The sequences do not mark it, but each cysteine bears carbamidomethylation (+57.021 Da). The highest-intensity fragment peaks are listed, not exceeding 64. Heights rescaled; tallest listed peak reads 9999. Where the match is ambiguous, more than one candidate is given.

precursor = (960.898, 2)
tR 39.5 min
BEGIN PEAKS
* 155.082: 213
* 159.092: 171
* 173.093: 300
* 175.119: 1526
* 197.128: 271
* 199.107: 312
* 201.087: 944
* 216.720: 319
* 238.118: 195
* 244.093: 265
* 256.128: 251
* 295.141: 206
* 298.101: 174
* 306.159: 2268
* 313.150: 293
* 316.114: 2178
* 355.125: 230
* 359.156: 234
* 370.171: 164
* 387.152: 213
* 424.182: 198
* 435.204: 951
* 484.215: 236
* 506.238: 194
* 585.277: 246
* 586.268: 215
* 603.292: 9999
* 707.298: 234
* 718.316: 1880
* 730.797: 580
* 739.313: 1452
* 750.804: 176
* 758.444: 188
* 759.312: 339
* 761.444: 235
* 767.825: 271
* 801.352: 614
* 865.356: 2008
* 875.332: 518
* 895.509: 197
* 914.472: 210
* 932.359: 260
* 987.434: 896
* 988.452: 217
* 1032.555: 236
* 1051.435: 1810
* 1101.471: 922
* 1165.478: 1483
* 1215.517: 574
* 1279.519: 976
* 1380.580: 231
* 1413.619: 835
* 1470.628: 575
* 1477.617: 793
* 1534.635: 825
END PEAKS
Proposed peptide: AEDAGPTNNWM[+15.9949]DPAEMR
How sure: 99%
Modified residues: oxidation on M11; Molecular formula: C78H117N23O30S2; Theoretical neutral mass: 1919.7778 Da; Bonds covered: 15 of 16; Taxon: Frankia alni
Labelled peaks: 175.119 is y1+ +R, 306.159 is y2+ +M, 435.204 is y3+ +E, 506.238 is y4+ +A, 603.292 is y5+ +P, 718.316 is y6+ +D, 865.356 is y7+ +M[+15.9949], 1051.435 is y8+ +W, 1165.478 is y9+ +N, 1279.519 is y10+ +N, 1380.580 is y11+ +T, 1477.617 is y12+ +P, 739.313 is y12++, 1534.635 is y13+ +G, 767.825 is y13++, 201.087 is b2+ +AE, 316.114 is b3+ +D, 387.152 is b4+ +A, 585.277 is y5-H2O+, 586.268 is y5-NH3+, 801.352 is y7-CH4SO+, 987.434 is y8-CH4SO+, 1101.471 is y9-CH4SO+, 1215.517 is y10-CH4SO+, 1413.619 is y12-CH4SO+, 730.797 is y12-NH3++, 759.312 is y13-NH3++, 298.101 is b3-H2O+, 173.093 is a2+, 359.156 is a4+, 155.082 is int(GP), 199.107 is int(PT), 238.118 is int(GPT-H2O), 244.093 is int(DAG), 256.128 is int(GPT), 295.141 is int(PTN-H2O), 313.150 is int(PTN), 370.171 is int(GPTN), 159.092 is W immonium

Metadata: Sample source (organism): Frankia alni ACN14a. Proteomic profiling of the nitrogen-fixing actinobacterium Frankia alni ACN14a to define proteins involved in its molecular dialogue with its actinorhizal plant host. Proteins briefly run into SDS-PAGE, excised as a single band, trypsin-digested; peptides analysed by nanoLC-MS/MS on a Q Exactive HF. Experimental condition: strain: ACN14a. The protease here was trypsin.